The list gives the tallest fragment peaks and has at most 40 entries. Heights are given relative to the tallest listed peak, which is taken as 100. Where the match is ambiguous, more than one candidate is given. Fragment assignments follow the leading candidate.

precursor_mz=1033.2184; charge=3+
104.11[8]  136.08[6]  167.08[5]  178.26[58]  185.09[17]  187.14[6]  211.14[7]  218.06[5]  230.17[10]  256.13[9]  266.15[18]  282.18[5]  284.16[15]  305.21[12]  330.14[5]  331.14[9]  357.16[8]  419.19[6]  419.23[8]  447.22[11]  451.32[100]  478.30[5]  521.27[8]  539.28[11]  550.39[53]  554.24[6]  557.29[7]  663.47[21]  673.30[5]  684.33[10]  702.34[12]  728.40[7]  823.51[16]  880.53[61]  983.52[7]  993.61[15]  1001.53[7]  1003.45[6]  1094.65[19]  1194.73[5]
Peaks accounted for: 136.08: imm(Y) | 185.09: b2-H2O | 211.14: int(PL) | 218.06: int(C(+57.02)G) | 256.13: b3-H2O | 266.15: int(PSV-H2O) | 282.18: int(PLA) | 284.16: int(PSV) | 305.21: cleaved tag | 331.14: int(LGC(+57.02)) | 357.16: int(PVC(+57.02)) | 447.22: int(PSVY) | 451.32: y1 | 478.30: int(PLAPV) | 539.28: b6-H2O | 550.39: y2 | 557.29: b6 | 663.47: y3 | 702.34: b7-H2O | 823.51: y4 | 880.53: y5 | 983.52: b10-H2O | 993.61: y6 | 1001.53: b10 | 1094.65: y7
Hits:
* TTAPSVYPLAPVC(+57.02)GGTTGSSVTLGC(+57.02)LVK(+304.21) [highly likely, 90%]
Chemical formula: C129[13C]7H226N32[15N]2O43S2 | Calculated mass: 3096.6160 Da | Error: +5.6 ppm | Intensity explained: 75% | Backbone bonds with an ion: 9 of 27 | Precursor neutral mass: 3096.633 Da | Order not shown by the fragments: T1-V6, Y7-A10, P11-V21

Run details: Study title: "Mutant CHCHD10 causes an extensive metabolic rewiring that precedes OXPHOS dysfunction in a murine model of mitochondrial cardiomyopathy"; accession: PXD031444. The sample material stems from Mus musculus. Sample details: material: heart. Digestion protease: trypsin. Instrument and fragmentation method: Orbitrap Fusion Lumos, HCD.